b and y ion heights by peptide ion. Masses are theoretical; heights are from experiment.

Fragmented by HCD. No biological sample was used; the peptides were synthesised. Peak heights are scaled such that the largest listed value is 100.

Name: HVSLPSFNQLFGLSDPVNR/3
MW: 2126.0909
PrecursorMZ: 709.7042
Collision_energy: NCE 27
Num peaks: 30
175.119 7 y1
237.135 13 b2
243.145 4 y4^2+
289.162 4 y2
311.171 3 b6^2+
324.167 2 b3
384.706 3 b7^2+
400.717 2 y7^2+
437.251 26 b4
485.283 87 y4
502.762 12 y9^2+
505.756 67 b9^2+
534.303 4 b5
562.298 36 b10^2+
600.310 29 y5
621.336 21 b6
635.833 8 b11^2+
664.343 14 b12^2+
687.342 75 y6
720.885 3 b13^2+
764.401 3 b14^2+
768.404 21 b7
800.426 19 y7
845.931 4 y15^2+
857.448 100 y8
1004.516 85 y9
1010.505 43 b9
1117.600 16 y10
1123.589 26 b10
1327.679 9 b12

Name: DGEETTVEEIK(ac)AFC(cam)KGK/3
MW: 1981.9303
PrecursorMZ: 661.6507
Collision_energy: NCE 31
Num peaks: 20
147.113 36 y1
173.056 60 b2
204.134 26 y2
302.098 51 b3
332.229 10 y3
431.141 8 b4
492.260 38 y4
497.281 10 y8^2+
626.324 58 y10^2+
639.328 28 y5
675.858 53 y11^2+
710.365 51 y6
726.382 71 y12^2+
776.906 100 y13^2+
841.427 88 y14^2+
880.471 59 y7
905.948 10 y15^2+
993.555 33 y8
1122.598 22 y9
1251.640 38 y10

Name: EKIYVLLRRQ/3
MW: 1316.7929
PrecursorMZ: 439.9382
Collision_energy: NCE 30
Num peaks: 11
147.076 11 y1
258.145 1 b2
303.178 3 y2
343.227 5 y5^2+
371.229 2 b3
392.761 12 y6^2+
474.293 70 y7^2+
508.319 6 b8^2+
530.835 100 y8^2+
586.369 4 b9^2+
594.882 4 y9^2+